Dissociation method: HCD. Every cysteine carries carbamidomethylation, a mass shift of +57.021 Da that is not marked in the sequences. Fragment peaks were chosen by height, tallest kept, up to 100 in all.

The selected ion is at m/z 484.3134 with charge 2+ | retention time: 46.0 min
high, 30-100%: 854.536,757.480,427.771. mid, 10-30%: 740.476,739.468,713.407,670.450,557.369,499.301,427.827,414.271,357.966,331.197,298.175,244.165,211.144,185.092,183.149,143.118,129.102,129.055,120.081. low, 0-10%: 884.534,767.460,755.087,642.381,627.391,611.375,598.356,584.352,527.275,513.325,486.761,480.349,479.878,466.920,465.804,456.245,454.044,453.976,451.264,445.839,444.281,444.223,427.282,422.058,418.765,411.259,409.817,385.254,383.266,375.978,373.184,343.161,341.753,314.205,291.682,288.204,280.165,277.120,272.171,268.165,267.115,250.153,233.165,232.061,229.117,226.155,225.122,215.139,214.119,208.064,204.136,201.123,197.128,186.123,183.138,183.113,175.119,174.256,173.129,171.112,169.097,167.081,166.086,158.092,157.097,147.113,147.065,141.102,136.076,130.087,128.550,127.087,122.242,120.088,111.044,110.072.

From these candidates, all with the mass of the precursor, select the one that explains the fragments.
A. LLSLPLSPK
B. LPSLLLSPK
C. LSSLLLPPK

LPSLLLSPK, candidate B. Tally of matched b and y ions: 7 for A, 12 for B and 5 for C.

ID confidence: 0.99
Fragment assignments:
129.102: y1-H2O
130.087: y1-NH3
147.113: y1
157.097: int. PS-CO
167.081: int. PS-H2O
173.129: int. SL-CO
183.113: int. SL-H2O
183.149: a2
185.092: int. PS
201.123: int. SL
211.144: b2
226.155: y2-H2O
244.165: y2
280.165: b3-H2O
298.175: b3
314.205: int. SLL
331.197: y3
383.266: a4
411.259: b4
418.765: y8-H2O 2+
427.771: y8 2+
444.281: y4
557.369: y5
611.375: int. PSLLLS
670.450: y6
739.468: y7-H2O
757.480: y7
854.536: y8